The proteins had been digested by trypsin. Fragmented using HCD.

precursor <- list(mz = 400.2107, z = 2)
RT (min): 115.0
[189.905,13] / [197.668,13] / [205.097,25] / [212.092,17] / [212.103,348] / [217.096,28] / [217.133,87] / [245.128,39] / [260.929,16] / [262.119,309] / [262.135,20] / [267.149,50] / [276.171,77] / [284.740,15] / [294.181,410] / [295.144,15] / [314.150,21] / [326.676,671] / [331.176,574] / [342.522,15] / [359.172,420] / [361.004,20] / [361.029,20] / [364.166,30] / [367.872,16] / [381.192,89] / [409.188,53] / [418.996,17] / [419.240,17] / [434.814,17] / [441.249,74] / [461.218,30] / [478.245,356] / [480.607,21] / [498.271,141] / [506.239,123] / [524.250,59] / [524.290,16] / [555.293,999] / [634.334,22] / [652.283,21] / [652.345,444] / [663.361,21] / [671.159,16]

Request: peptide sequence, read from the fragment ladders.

The precursor, m/z 400.2107 with charge state 2+, has neutral mass 798.407 Da.

Stepping through the y ions from the C-terminus, beginning from water plus a proton (19.018):
y2 294.181: +275.163 = maybe F + K; order not shown
y3 441.249: +147.068 = F
y4 498.271: +57.022 = G
y5 555.293: +57.022 = G
y6 652.345: +97.052 = P
Step from the last y ion to MH+: 147.07 = F

b ladder (N-terminus first), start = proton (1.007):
b2 245.128: +244.121 = maybe F + P, or L/I + M; order not shown
b? 359.172: +114.044 = perhaps N, or G + G
b? 506.239: +147.067 = F
Subtract the last b ion from the whole peptide (MH+, less water): 275.16 = maybe F + K; order not shown

What the steps support is FPGGF[275.163]; they leave the rest open.

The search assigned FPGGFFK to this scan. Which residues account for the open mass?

Gap 275.163 -> FK (275.163)
Whole peptide: calculated 798.406 Da, measured 798.407.

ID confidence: 0.99
Explained peaks: y2+ +FK at 294.181, y3+ +F at 441.249, y4+ +G at 498.271, y5+ +G at 555.293, y6+ +P at 652.345, y6++ at 326.676, b2+ +FP at 245.128, b4+ +GG at 359.172, b5+ +F at 506.239, y2-H2O+ at 276.171, a2+ at 217.133, a4+ at 331.176, a5+ at 478.245, int. GF at 205.097, int. PGG at 212.103, int. GGF at 262.119, int. FF-CO at 267.149, int. FF at 295.144, int. GGFF at 409.188